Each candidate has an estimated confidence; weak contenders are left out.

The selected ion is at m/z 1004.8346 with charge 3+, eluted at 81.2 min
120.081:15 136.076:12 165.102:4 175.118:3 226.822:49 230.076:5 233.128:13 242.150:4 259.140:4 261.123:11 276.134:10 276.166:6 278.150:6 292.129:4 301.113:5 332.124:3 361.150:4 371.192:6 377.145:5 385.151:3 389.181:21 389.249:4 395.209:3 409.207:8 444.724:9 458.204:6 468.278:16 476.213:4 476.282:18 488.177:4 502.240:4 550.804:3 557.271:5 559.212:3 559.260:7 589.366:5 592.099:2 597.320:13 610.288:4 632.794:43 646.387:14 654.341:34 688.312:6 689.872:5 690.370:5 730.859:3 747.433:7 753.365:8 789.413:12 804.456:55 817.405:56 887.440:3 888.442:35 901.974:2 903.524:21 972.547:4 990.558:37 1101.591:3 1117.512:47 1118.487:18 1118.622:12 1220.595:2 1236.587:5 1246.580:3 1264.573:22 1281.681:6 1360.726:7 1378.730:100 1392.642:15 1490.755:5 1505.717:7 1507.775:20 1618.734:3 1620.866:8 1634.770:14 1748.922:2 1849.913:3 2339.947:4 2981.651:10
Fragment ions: 175.118: y1+, 276.166: y2+, 389.249: y3+, 476.282: y4+, 589.366: y5+, 646.387: y6+, 747.433: y7+, 804.456: y8+, 903.524: y9+, 990.558: y10+, 1118.622: y11+, 1281.681: y12+, 1378.730: y13+, 689.872: y13++, 1507.775: y14+, 1620.866: y15+, 1748.922: y16+, 468.278: b1+, 597.320: b2+, 654.341: b3+, 817.405: b4+, 888.442: b5+, 1117.512: b7+, 1264.573: b8+, 1392.642: b9+, 1505.717: b10+, 1634.770: b11+, 259.140: y2-NH3+, 972.547: y10-H2O+, 1101.591: y11-NH3+, 550.804: y11-H2O++, 1360.726: y13-H2O+, 1490.755: y14-NH3+, 1246.580: b8-H2O+, 789.413: a4+, 1236.587: a8+, 230.076: int DN, 233.128: int PY-CO, 242.150: int QL, 261.123: int PY, 276.134: int FQ, 292.129: int YQ, 301.113: int ADN, 371.192: int QLE, 377.145: int DNF, 389.181: int PYQ, 476.213: int PYQS, 120.081: immonium F, 136.076: immonium Y, 690.370: y13++ isotope
Likeliest peptide: [TMTpro]-YEGYADNFQLEPYQSVGTGISITR, probability 0.99
Modifications: a TMTpro tag on the N-terminus | Theoretical neutral mass: 3011.4837 Da | Intensity explained: 76% | Bonds covered: 22 of 23 | Source protein: Uncharacterized protein (Bd3000, Q6MIZ4) | Location: 283-306 | Organism: Bdellovibrio bacteriovorus | Order not fixed by the main ion series: D6-N7

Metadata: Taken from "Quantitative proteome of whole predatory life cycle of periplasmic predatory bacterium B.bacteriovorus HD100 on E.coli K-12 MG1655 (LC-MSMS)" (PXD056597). The sample originates from Bdellovibrio bacteriovorus HD100. Sample details: strain: HD100 and K-12 MG1655; material: cell pellet; genotype: wild type; medium: Ca/HEPES buffer. Protein cleavage by trypsin. The instrument used was Orbitrap Fusion Lumos.